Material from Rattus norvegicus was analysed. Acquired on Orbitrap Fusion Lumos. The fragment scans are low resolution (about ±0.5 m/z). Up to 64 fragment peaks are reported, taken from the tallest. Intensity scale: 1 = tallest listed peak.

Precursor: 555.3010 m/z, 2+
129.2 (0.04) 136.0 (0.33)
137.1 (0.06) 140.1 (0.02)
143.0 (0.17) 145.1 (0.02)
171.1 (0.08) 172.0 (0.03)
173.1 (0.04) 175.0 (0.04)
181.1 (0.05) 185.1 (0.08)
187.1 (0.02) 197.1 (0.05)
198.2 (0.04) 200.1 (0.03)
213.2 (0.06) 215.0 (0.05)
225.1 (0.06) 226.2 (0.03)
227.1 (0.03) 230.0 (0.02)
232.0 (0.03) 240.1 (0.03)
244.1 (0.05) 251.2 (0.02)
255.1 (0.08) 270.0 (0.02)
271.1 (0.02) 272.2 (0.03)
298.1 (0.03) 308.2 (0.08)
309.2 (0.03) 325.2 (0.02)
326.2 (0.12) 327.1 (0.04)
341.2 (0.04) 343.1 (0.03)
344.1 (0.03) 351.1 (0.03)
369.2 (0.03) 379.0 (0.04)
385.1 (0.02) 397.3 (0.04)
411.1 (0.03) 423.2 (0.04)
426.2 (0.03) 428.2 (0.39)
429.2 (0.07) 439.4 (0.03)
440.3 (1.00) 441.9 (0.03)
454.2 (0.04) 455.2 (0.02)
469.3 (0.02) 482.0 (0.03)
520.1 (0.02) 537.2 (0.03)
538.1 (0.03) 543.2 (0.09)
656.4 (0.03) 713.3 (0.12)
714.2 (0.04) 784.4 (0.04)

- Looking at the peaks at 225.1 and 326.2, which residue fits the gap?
  For a gap of 101.1, the match is threonine (T), with residue mass 101.0.

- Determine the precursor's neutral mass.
  A neutral mass of 1108.587 Da follows from (m/z − 1.00728) × 2.

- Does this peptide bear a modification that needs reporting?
  Yes, the peptide bears ammonia loss on the N-terminus.

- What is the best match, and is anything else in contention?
  [-17.0265]-QITAGLDPVGR
Certainty: near certain

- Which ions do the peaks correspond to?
  175.0 (y1), 197.1 (a2), 225.1 (b2), 232.0 (y2), 298.1 (a3), 308.2 (b3-H2O), 326.2 (b3), 369.2 (a4), 397.3 (b4), 428.2 (y4), 429.2 (y4 M+1), 454.2 (b5), 543.2 (y5), 656.4 (y6), 713.3 (y7), 714.2 (y7 M+1), 784.4 (y8)

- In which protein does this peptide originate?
  Guanine nucleotide-binding protein G(I)/G(S)/G(T) subunit beta-2 (Gnb2, P54313), residues 32 to 42.

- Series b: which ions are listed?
  b2, b3, b4 and b5.

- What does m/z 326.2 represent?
  The identity of the m/z 326.2 peak is b3: the first 3 residues (QIT), charge 1+.